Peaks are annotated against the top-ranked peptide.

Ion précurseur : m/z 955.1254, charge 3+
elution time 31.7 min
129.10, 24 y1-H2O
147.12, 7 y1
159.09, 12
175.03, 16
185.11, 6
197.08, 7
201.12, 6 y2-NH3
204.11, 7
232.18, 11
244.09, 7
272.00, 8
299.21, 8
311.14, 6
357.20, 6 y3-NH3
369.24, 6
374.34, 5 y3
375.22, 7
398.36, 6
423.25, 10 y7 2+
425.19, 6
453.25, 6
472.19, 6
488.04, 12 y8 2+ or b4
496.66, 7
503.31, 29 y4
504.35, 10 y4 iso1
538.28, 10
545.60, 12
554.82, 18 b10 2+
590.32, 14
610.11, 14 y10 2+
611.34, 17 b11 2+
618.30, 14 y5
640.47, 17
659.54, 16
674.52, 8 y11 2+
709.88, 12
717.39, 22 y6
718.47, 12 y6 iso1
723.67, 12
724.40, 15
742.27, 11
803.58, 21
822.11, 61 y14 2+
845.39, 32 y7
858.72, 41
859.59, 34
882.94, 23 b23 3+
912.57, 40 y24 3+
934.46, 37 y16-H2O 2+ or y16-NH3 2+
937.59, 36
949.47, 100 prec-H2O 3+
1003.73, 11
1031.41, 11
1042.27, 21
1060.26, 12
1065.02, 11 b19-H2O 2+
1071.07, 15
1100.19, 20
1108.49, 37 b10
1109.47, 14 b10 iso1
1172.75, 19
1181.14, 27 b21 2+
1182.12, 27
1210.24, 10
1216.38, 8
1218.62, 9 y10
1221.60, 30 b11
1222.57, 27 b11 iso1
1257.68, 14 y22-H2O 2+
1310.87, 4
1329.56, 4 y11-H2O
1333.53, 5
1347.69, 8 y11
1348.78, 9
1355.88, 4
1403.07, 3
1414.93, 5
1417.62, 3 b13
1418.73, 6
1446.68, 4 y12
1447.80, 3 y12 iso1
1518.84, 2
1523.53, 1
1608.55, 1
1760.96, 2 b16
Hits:
1. ESDRYPSGSEIPVVEDEEKVDERAK [0.99]
Formula: C120H191N33O48 | Error: +0.9 ppm | Cleavages seen: 14 of 24 | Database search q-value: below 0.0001 | Protein: Supervillin (Svil, Q8K4L3) | Order not fixed by the main ion series: S2-E10, P12-V13

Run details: The sample analysed here came from Mus musculus. Sample conditions: strain: TX1072 female embryonic stem cell line or derived clone; material: embryonic stem cell nuclear extract; extract: anti-FLAG immunoprecipitation, on-bead digest. Enzyme used for proteolysis: trypsin. MS/MS on Orbitrap Fusion, fragmentation by HCD. Low-resolution MS/MS; allow 0.5 m/z on fragment masses.